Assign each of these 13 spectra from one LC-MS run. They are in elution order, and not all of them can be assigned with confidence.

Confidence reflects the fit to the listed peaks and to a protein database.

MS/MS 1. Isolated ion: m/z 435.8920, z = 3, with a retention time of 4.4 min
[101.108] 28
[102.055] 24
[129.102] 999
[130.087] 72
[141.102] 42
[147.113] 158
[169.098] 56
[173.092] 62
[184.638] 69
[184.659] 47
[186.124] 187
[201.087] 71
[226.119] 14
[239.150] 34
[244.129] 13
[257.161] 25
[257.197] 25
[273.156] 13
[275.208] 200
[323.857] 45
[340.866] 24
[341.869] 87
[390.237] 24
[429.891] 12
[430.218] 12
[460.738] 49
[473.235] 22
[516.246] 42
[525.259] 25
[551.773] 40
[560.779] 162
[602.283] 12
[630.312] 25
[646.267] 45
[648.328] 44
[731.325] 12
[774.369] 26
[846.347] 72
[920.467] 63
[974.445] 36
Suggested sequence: GKAESGKEEDKK
Confidence: 99%
Chemical formula: C53H92N16O22 | Precursor error: -2.3 ppm | Backbone bonds with an ion: 8 of 11 | Protein match: Translocation protein SEC62 (SEC62, Q99442) | Position in protein: 113-124 | Neutral mass: 1304.654 Da | Order not fixed by the main ion series: G1-K2, G6-K7
Matched peaks:
129.102: y1-H2O
275.208: y2
186.124: b2
560.779: y10++
147.113: y1
130.087: y1-NH3
201.087: int AE
920.467: y8
173.092: int AE-CO
169.098: b2-NH3
460.738: y8++
648.328: y5
551.773: y10-H2O++
239.150: b3-H2O
101.108: imm K
257.197: y2-H2O
630.312: y5-H2O
257.161: b3
525.259: y9++
102.055: imm E
390.237: y3
473.235: b5
244.129: int DK
273.156: int SGK
430.218: precursor-NH3+++
429.891: precursor-H2O+++

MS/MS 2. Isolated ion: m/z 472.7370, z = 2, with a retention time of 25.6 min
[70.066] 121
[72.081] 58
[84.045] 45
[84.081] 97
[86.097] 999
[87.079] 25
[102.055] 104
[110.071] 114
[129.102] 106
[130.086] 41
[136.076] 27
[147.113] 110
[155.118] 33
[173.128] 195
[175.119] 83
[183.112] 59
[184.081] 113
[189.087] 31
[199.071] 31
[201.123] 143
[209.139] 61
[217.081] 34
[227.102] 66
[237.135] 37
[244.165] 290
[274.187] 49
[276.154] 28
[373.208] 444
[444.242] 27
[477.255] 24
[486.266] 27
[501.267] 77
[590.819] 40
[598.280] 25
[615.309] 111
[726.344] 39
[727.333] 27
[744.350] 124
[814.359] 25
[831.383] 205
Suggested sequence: LSENGAPEK
Confidence: 99%
Chemical formula: C39H65N11O16 | Precursor error: -1.7 ppm | Backbone bonds with an ion: 8 of 8 | Protein match: Hyaluronan and proteoglycan link protein 3 (HAPLN3, Q96S86) | Position in protein: 91-99 | Neutral mass: 943.459 Da | Order not fixed by the main ion series: none
Matched peaks:
86.097: imm L/I
373.208: y3
831.383: y8
173.128: a2
201.123: b2
744.350: y7
70.066: imm P
615.309: y6
147.113: y1
129.102: y1-H2O
102.055: imm E
84.081: imm K-NH3
501.267: y5
227.102: int PE
183.112: b2-H2O
84.045: imm E-H2O
130.086: y1-NH3
726.344: y7-H2O
217.081: int SE
189.087: int SE-CO
199.071: int SE-H2O
276.154: y2
444.242: y4
598.280: y6-NH3
814.359: y8-NH3

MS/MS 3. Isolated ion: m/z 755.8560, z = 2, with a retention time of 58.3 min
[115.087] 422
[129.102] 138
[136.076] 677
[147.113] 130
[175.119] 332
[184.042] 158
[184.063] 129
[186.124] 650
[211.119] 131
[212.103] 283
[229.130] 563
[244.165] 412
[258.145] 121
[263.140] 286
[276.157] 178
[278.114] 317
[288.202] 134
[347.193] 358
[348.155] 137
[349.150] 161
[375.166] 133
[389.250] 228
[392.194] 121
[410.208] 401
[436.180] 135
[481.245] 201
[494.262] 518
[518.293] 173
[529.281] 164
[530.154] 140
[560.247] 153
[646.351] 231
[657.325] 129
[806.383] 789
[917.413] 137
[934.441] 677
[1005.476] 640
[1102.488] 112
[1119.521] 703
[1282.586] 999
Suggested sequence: AR[Deamidated]YNAQC[Carbamidomethyl]QETIR
Confidence: 99%
Chemical formula: C61H99N21O22S | Precursor error: -1.3 ppm | Backbone bonds with an ion: 10 of 11 | Protein match: Midkine (MDK, P21741) | Position in protein: 110-121 | Neutral mass: 1509.697 Da | Order not fixed by the main ion series: A1-R2
Matched peaks:
1282.586: y10
806.383: y6
1119.521: y9
934.441: y7
136.076: imm Y
1005.476: y8
229.130: b2
175.119: y1
278.114: int YN
212.103: b2-NH3
646.351: y5
389.250: y3
518.293: y4
349.150: int YNA
560.247: b5-NH3
917.413: y7-NH3
288.202: y2
375.166: b3-NH3
211.119: b2-H2O
392.194: b3
1102.488: y9-NH3

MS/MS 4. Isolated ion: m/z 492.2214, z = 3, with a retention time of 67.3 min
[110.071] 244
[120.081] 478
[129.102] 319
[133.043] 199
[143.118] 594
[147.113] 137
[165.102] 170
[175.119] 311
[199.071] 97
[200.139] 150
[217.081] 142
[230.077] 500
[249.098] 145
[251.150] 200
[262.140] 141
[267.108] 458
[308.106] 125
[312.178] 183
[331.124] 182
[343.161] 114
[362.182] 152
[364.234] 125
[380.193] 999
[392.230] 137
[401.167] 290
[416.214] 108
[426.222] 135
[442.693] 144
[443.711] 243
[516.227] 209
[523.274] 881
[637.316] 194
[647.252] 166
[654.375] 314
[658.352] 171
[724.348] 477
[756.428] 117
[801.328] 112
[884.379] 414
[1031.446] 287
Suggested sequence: TN[Deamidated]NIFC[Carbamidomethyl]SNPNHR
Confidence: 90%
Also possible: TNN[Deamidated]IFC[Carbamidomethyl]SNPNHR [5%]
Chemical formula: C60H91N21O21S | Precursor error: +0.3 ppm | Backbone bonds with an ion: 10 of 11 | Protein match: Protein PML (PML, P29590) | Position in protein: 184-195 | Neutral mass: 1473.642 Da | Order not fixed by the main ion series: T1-N2
Matched peaks for the leading candidate:
523.274: y4
230.077: int N[Deamidated]N
120.081: imm F
724.348: y6
884.379: y7
175.119: y1
1031.446: y8
110.071: imm H
516.227: y8++
133.043: imm C(cam)
637.316: y5
312.178: y2
331.124: b3
442.693: y7++
217.081: b2
262.140: y4++
426.222: y3
308.106: int FC[Carbamidomethyl]
343.161: int N[Deamidated]NI
199.071: b2-H2O

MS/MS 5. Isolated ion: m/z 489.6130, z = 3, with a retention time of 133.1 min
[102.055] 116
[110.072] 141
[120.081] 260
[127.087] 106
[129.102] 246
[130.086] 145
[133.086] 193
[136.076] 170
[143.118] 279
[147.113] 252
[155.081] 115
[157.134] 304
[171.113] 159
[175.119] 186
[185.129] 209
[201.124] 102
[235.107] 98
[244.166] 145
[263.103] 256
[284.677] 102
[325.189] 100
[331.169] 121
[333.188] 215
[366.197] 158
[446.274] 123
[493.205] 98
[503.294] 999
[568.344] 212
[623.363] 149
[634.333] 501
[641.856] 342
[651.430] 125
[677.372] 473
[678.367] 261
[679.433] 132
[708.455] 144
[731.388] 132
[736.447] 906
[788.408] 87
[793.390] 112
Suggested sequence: LALRGPAGPMGLTGR
Confidence: 99%
Chemical formula: C63H111N21O17S | Precursor error: -1.1 ppm | Backbone bonds with an ion: 9 of 14 | Protein match: Collagen alpha-1(V) chain (COL5A1, P20908) | Position in protein: 555-569 | Neutral mass: 1465.817 Da | Order not fixed by the main ion series: L3-A7, T13-G14
Matched peaks:
503.294: y5
736.447: b8
634.333: y6
677.372: y14++
641.856: y13++
157.134: a2
143.118: int GL-CO
333.188: y3
185.129: b2
175.119: y1
171.113: int GL
366.197: y7++
708.455: a8
731.388: y7
446.274: y4
155.081: int GP
127.087: int GP-CO
788.408: y8

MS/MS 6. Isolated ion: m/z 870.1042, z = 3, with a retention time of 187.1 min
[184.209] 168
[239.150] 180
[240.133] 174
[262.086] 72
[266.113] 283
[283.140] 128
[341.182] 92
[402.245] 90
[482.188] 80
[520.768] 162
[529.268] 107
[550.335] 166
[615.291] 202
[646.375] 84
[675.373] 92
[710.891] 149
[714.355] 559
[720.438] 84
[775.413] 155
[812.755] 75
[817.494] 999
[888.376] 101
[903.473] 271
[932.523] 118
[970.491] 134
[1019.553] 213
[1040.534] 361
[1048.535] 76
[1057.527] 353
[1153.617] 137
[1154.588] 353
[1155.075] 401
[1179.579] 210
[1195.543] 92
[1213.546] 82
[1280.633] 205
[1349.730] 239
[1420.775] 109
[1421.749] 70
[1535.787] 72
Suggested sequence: [Carbamyl]-QKPDGVFQEDAPVIHQEMIGGLR with an M+1 precursor
Confidence: 90%
Chemical formula: C113H179N33O36S | Backbone bonds with an ion: 13 of 22 | Protein match: Complement C3 (C3, P01024) | Position in protein: 1112-1134 | Neutral mass: 2607.291 Da (M+1 peak) | Order not fixed by the main ion series: P3-D4, G5-V6, F7-E9, P12-V13, M18-I19, G20-R23
Matched peaks:
1040.534: y9
1154.588: y21++
903.473: y8
1349.730: y12
520.768: y9++
775.413: y7
710.891: y13++
1153.617: y10
970.491: y17++
283.140: b2-NH3
1420.775: y13
341.182: int KPD
675.373: y12++
402.245: y4
646.375: y6
1048.535: y19++
812.755: y22+++
1535.787: y14

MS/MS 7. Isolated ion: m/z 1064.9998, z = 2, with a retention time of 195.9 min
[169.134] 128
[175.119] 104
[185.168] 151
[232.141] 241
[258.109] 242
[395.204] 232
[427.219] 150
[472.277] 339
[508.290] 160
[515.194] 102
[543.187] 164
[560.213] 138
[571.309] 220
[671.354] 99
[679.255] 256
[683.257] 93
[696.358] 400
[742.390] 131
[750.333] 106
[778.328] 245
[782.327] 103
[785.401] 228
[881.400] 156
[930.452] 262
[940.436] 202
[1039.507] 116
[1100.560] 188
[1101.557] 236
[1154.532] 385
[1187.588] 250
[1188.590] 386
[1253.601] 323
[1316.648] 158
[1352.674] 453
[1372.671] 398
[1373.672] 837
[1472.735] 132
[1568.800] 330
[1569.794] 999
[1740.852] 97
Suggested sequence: AADMGNPVGQ[Deamidated]SGLGMAYLYGR
Confidence: 85%
Also possible: AADMGNPVGQSGLGMAYLYGR with an M+1 precursor [5%]
Chemical formula: C91H141N25O30S2 | Precursor error: +6.2 ppm | Backbone bonds with an ion: 15 of 20 | Protein match: Protein sel-1 homolog 1 (SEL1L, Q9UBV2) | Position in protein: 441-461 | Neutral mass: 2127.985 Da | Order not fixed by the main ion series: A1-D3, G5-N6, G12-L13, G14-M15
Matched peaks for the leading candidate:
1569.794: y15
1373.672: y13
930.452: y8
1187.588: y11
258.109: b3
232.141: y2
1101.557: y10 isotope
395.204: y3
785.401: y15++
1100.560: y10
543.187: b6-NH3
508.290: y4
1316.648: y12
560.213: b6
1472.735: y14
742.390: y6
175.119: y1
671.354: y5
1740.852: y17

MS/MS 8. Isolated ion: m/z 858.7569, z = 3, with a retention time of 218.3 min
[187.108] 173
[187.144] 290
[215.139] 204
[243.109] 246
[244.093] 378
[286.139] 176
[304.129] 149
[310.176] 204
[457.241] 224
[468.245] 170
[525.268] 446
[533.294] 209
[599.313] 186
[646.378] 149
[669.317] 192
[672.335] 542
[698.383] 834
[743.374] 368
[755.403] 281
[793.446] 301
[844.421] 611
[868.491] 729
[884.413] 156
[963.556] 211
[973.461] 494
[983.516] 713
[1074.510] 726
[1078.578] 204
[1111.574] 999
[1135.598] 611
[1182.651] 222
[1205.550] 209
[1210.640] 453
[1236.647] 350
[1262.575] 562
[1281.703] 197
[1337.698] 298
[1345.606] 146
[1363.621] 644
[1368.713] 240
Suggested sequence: DVDRIVGLDQVTGMTETAFGSAYK with an M+1 precursor
Confidence: 90%
Chemical formula: C111H177N29O39S | Backbone bonds with an ion: 17 of 23 | Protein match: Myosin-10 (MYH10, P35580) | Position in protein: 621-644 | Neutral mass: 2573.249 Da (M+1 peak) | Order not fixed by the main ion series: D1-I5, S21-A22, Y23-K24
Matched peaks:
1111.574: b10
698.383: b6
868.491: b8
1074.510: y10
983.516: b9
1363.621: y13
844.421: y8
1262.575: y12
672.335: y6
973.461: y9
1210.640: b11
525.268: y5
244.093: int DQ
743.374: y7
755.403: b7
1368.713: b13
1182.651: a11
1205.550: y11
310.176: y2
599.313: b5
286.139: int GLD
187.108: a2
468.245: y4
1345.606: y13-H2O

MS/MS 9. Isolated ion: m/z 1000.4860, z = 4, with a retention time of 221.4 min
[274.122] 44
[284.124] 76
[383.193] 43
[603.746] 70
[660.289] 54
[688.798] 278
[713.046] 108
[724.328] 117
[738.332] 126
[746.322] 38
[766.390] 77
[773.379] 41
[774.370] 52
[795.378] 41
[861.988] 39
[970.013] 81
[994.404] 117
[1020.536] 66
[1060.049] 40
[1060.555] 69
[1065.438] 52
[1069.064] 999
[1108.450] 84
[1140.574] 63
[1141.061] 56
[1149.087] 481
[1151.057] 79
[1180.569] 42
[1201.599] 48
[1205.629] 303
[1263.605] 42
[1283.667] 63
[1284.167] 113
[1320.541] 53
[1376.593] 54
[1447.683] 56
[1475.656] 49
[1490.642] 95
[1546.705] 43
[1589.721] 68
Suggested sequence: [Carbamyl]-APDAGGC[Carbamidomethyl]LHADPDLGVLC[Carbamidomethyl]PTGC[Carbamidomethyl]QLQEALLQQERPIR
Confidence: 90%
Chemical formula: C167H272N52O56S3 | Precursor error: -1.2 ppm | Backbone bonds with an ion: 9 of 35 | Protein match: Fibrinogen beta chain (FGB, P02675) | Position in protein: 89-124 | Neutral mass: 3997.915 Da | Order not fixed by the main ion series: A1-D11, P12-D13, G21-R36
Matched peaks:
1069.064: y18++
1149.087: y19++
1205.629: y20++
1284.167: y22++ isotope
713.046: y18+++
1490.642: b15
1108.450: b11
970.013: y16++
766.390: y19+++
284.124: int PDA
1060.555: y18-NH3++
1589.721: b16
1020.536: y17++
1283.667: y22++
1140.574: y19-NH3++
1320.541: b13
274.122: int C[Carbamidomethyl]L
383.193: int PDLG
1060.049: y18-H2O++

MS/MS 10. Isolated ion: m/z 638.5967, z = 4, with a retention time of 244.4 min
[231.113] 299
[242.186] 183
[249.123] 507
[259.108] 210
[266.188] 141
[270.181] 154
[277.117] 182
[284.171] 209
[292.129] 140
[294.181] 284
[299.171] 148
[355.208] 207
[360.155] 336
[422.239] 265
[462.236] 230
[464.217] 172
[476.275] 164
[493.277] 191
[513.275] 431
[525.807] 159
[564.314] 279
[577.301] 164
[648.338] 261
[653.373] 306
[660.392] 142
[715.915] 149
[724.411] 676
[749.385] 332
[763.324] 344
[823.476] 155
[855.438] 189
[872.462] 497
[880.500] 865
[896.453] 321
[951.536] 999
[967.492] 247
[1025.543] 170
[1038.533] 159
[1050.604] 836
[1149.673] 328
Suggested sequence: EFTPPVQAAYQK[Acetyl]VVAGVANALAHK
Confidence: 80%
Also possible: [Acetyl]-EFTPPVQAAYQKVVAGVANALAHK [10%]
Protein match: Hemoglobin subunit beta (HBB, P68871) | Position in protein: 122-145 | Neutral mass: 2550.358 Da
Matched peaks for the leading candidate:
951.536: y10
880.500: y9
1050.604: y11
724.411: y7
249.123: a2
360.155: b3-H2O
1149.673: y12
653.373: y6
294.181: int PPV
564.314: int PPVQAA
422.239: int PPVQ
462.236: int YQK[Acetyl]
259.108: b2-H2O
284.171: y2
355.208: y3
493.277: int PPVQA
242.186: int K[Acetyl]V-CO
277.117: b2
476.275: y10++
525.807: y11++
823.476: y8
270.181: int K[Acetyl]V
715.915: y14-NH3++
299.171: int QK[Acetyl]
660.392: y13++
292.129: int YQ

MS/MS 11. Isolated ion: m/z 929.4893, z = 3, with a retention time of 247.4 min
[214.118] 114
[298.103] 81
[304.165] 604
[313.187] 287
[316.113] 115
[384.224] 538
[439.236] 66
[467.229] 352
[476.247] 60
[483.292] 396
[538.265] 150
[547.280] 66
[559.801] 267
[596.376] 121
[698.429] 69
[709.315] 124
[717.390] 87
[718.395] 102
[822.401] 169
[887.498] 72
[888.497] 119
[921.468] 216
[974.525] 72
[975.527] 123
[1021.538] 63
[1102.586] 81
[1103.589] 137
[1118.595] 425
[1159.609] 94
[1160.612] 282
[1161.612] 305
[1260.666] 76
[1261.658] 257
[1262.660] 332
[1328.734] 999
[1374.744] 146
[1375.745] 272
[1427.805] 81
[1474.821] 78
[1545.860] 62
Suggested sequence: [Carbamyl]-LFYAPAAGGPEELVPIPGNTNYAILR
Confidence: 90%
Chemical formula: C129H196N32O37 | Precursor error: +0.8 ppm | Backbone bonds with an ion: 7 of 25 | Protein match: Collagen alpha-1(XII) chain (COL12A1, Q99715) | Position in protein: 1876-1901 | Neutral mass: 2785.446 Da | Order not fixed by the main ion series: L1-F2, P5-L13, P15-I16, G18-R26
Matched peaks:
1328.734: y12
304.165: b2
1118.595: y10
467.229: b3
1160.612: y23++
559.801: y10++
538.265: b4
1427.805: y13
439.236: a3
1021.538: y9

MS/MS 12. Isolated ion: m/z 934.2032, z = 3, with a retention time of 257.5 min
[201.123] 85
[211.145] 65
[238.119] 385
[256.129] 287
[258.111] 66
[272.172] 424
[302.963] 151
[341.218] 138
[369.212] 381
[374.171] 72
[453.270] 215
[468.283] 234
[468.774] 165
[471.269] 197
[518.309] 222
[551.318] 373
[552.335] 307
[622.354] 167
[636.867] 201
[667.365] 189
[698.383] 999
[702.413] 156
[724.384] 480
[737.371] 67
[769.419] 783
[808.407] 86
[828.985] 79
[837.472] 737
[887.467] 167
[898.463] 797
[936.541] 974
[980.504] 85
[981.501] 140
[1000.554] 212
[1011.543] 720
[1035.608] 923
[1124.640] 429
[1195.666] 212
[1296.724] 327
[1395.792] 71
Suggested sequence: [Acetyl]-LGELVDGLVVPSALVTAILEAPVTEPR
Confidence: 90%
Chemical formula: C127H214N30O40 | Precursor error: +8.7 ppm | Backbone bonds with an ion: 9 of 26 | Protein match: Vacuolar protein sorting-associated protein 52 homolog (VPS52, Q8N1B4) | Position in protein: 168-194 | Neutral mass: 2799.588 Da | Order not fixed by the main ion series: L1-L14, P22-E25, P26-R27
Matched peaks:
698.383: y6
898.463: y8
769.419: y7
1011.543: y9
1124.640: y10
272.172: y2
238.119: int PSA-H2O
369.212: int PSAL
1296.724: y12
256.129: int PSA
468.283: int PSALV
1195.666: y11
1395.792: y13

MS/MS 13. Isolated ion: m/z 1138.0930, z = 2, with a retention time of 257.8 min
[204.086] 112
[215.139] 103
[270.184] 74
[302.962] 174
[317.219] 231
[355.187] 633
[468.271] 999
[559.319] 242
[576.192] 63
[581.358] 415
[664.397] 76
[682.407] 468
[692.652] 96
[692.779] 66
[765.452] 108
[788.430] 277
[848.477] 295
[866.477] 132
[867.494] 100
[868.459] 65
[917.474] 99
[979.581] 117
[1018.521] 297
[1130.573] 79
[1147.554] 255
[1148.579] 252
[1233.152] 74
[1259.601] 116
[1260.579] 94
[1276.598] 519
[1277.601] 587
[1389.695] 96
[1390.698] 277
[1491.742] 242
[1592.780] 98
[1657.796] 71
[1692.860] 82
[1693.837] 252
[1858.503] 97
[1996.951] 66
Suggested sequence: LLEIITTTIEETETQ[Deamidated]NQGIK
Confidence: 55%
Also possible: LLEIITTTIEETETQNQGIK with an M+1 precursor [30%]
Protein match: Epiplakin (EPPK1, P58107) | Position in protein: 1827-1846 | Neutral mass: 2274.171 Da
Matched peaks for the leading candidate:
1277.601: y11
1390.698: y12
1693.837: y15
559.319: y5
1491.742: y13
317.219: y3
1259.601: y11-H2O
1592.780: y14
1260.579: y11-NH3

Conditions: The sample material stems from Homo sapiens. Recorded for this sample: material: high-grade serous ovarian tumour tissue; clinical group: high-grade serous ovarian cancer. Digestion was done with trypsin. The fragments were produced by HCD.